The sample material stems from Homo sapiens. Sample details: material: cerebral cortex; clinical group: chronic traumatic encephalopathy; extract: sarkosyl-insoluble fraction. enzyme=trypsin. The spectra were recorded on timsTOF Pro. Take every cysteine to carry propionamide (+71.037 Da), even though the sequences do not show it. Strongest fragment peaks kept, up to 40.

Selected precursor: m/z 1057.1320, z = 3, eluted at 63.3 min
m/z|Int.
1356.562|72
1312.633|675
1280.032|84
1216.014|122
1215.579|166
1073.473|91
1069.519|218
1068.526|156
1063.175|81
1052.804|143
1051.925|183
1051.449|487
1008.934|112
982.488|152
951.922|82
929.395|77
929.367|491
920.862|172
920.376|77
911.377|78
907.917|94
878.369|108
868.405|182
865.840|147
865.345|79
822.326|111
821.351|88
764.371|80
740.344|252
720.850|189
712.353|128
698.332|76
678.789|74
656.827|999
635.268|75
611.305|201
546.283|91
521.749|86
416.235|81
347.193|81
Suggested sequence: CKLEEM(ox)GFQDSDGDSQPFSLQETYEAK
Match confidence: 0.99
Also possible: n/a
Elemental formula: C134H201N33O52S2; Calculated monoisotopic mass: 3168.3540 Da; Error: +6.4 ppm; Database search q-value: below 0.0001; Species: Homo sapiens
Peak annotations:
347.19 y3
416.24 b3
611.31 y5
656.83 y11²⁺
712.35 y12-NH3²⁺
720.85 y12²⁺
740.34 y6
764.37 y13²⁺
821.35 b6
865.35 b15²⁺
865.84 b15²⁺ iso1
868.41 y7
878.37 b7
907.92 y16²⁺
920.38 b16-H2O²⁺
920.86 b16-NH3²⁺
929.37 b16²⁺
1008.93 y18²⁺
1051.45 parent-NH3³⁺
1068.53 y9
1215.58 y10
1280.03 b22²⁺
1312.63 y11